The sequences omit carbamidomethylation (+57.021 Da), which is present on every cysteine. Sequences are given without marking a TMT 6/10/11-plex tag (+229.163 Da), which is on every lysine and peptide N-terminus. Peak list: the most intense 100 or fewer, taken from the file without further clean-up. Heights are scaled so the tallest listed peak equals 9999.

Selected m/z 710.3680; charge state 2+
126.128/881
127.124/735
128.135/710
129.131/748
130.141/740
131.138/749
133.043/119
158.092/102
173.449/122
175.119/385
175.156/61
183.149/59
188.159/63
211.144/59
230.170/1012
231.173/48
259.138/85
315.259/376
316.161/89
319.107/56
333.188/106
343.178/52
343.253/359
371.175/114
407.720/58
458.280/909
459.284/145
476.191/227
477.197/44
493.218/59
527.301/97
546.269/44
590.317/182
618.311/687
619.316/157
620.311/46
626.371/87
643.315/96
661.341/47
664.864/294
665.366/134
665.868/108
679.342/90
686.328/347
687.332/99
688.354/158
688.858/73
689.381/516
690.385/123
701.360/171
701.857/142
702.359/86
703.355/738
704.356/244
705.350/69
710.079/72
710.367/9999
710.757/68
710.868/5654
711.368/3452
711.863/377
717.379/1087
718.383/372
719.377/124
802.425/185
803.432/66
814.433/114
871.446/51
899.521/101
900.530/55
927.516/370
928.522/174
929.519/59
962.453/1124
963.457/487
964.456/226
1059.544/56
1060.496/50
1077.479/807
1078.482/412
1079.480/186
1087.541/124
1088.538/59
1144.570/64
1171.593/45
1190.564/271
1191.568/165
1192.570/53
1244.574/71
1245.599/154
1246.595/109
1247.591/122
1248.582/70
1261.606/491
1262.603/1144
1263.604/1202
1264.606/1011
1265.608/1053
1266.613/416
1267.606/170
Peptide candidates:
1. IDCVPLCGTR (99%)
Elemental formula: C56[13C]4H103N16[15N]O18S2; Calculated monoisotopic mass: 1418.7213 Da; Mass error: +0.1 ppm; Bonds covered: 9 of 9; Neutral mass: 1418.721 Da; Order not shown by the fragments: none
Assignments: 126.13: reporter | 127.12: reporter | 128.14: reporter | 129.13: reporter | 130.14: reporter | 131.14: reporter | 133.04: immonium C(cam) | 158.09: y1-NH3 | 175.12: y1 | 183.15: internal PL-CO | 211.14: internal PL | 230.17: cleaved tag | 231.17: cleaved tag isotope | 259.14: y2-NH3 | 315.26: a1 | 316.16: y3-NH3 | 319.11: internal CGT | 333.19: y3 | 343.18: y6-H2O(2+) | 343.25: b1 | 371.18: internal PLC | 458.28: b2 | 459.28: b2 isotope | 476.19: y4-NH3 | 477.20: y4-NH3 isotope | 493.22: y4 | 590.32: a3 | 618.31: b3 | 619.32: b3 isotope | 686.33: y6-NH3 | 687.33: y6-NH3 isotope | 689.38: a4 | 690.39: a4 isotope | 701.36: prec-H2O(2+) | 701.86: prec-H2O(2+) isotope | 702.36: prec-H2O(2+) 2nd isotope | 703.36: y6 | 704.36: y6 isotope | 710.37: prec(2+) | 710.87: prec(2+) isotope | 711.37: prec(2+) 2nd isotope | 711.86: prec(2+) 3rd isotope | 717.38: b4 | 718.38: b4 isotope | 802.43: y7 | 803.43: y7 isotope | 814.43: b5 | 899.52: a6 | 900.53: a6 isotope | 927.52: b6 | 928.52: b6 isotope | 929.52: b6 2nd isotope | 962.45: y8 | 963.46: y8 isotope | 964.46: y8 2nd isotope | 1077.48: y9 | 1078.48: y9 isotope | 1079.48: y9 2nd isotope | 1087.54: b7 | 1088.54: b7 isotope | 1144.57: b8

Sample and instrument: Derived from Arabidopsis thaliana. The proteins had been digested by trypsin. Mass spectrometer: Q Exactive. Fragmentation method: HCD.